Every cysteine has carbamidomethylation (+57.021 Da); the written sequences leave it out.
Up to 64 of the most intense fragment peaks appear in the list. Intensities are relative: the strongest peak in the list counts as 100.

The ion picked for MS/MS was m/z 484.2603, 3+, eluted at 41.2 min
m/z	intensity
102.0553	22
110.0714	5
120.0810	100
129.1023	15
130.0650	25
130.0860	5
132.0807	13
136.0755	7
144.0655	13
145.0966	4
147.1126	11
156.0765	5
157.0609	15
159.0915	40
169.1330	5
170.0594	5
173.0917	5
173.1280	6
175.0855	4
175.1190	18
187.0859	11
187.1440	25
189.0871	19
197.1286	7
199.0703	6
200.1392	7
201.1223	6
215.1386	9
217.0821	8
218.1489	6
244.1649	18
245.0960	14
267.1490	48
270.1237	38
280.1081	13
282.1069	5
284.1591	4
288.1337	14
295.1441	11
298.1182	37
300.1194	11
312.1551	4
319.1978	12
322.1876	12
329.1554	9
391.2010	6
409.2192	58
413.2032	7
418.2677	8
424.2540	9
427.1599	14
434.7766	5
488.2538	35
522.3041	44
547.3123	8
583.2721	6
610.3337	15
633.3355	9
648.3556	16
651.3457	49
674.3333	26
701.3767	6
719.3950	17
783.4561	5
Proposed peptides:
1. DTTISTLATEVTAK | 0.90
Elemental formula: C61H107N15O25
Calculated mass: 1449.7563 Da
Precursor error: +1.9 ppm
Intensity explained: 18%
Bond coverage: 8 of 13
Observed mass: 1449.759 Da
Fragment matches:
mz,ion
102.0553,imm. E
189.0871,a2
719.3950,y7
648.3556,y6
129.1023,y1-18
319.1978,y3
300.1194,b3-18
147.1126,y1
547.3123,y5
418.2677,y4
217.0821,b2
413.2032,b4-18
200.1392,y2-18
701.3767,y7-18
218.1489,y2
201.1223,y2-17
199.0703,b2-18
130.0860,y1-17

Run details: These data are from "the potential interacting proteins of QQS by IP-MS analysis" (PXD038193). The sample originates from Arabidopsis thaliana. The proteins had been digested by trypsin. Setup: LTQ, HCD.